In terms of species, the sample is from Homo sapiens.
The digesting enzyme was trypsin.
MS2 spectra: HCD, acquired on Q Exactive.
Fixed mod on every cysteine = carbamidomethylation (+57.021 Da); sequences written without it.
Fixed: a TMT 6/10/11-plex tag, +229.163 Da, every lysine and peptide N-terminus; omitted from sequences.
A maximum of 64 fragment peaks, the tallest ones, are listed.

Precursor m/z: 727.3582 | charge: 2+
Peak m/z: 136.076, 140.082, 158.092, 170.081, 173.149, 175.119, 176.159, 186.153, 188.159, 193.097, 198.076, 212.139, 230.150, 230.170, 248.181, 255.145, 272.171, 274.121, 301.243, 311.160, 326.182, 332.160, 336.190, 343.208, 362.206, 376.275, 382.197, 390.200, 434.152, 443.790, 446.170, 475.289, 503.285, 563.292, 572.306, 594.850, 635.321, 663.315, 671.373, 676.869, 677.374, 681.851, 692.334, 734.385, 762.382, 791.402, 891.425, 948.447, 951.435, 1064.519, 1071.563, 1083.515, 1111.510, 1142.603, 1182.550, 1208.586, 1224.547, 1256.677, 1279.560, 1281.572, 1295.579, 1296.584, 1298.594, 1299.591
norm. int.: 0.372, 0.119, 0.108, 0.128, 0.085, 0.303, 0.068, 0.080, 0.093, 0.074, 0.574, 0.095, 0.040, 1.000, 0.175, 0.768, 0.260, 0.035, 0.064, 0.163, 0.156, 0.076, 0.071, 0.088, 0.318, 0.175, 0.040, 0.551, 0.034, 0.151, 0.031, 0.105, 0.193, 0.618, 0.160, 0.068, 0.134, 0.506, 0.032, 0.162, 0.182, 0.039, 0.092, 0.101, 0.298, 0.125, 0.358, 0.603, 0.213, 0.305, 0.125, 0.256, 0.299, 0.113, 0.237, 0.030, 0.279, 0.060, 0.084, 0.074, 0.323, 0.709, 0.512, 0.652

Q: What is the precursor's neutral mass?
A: Applying (m/z − 1.00728) × 2 yields 1452.702 Da.

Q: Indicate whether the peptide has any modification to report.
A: No.

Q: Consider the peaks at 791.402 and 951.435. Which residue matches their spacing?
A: The difference is 160.033, which corresponds to cysteine (C) with carbamidomethylation, residue mass 160.031.

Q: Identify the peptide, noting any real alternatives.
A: CLCVEGYAPR
Estimated probability: 99%
Runners-up: none

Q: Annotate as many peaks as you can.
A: 136.076: immonium Y, 158.092: y1-NH3, 175.119: y1, 230.170: tag ion, 255.145: y2-NH3, 272.171: y2, 274.121: internal-LC, 326.182: y3-NH3, 332.160: internal-YAP, 343.208: y3, 362.206: a1, 390.200: b1, 446.170: internal-CVEG, 475.289: a2, 503.285: b2, 563.292: y5, 635.321: a3, 663.315: b3, 692.334: y6, 734.385: a4, 762.382: b4, 791.402: y7, 891.425: b5, 948.447: b6, 951.435: y8, 1064.519: y9, 1083.515: a7, 1111.510: b7, 1182.550: b8

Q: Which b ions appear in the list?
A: b1, b2, b3, b4, b5, b6, b7 and b8.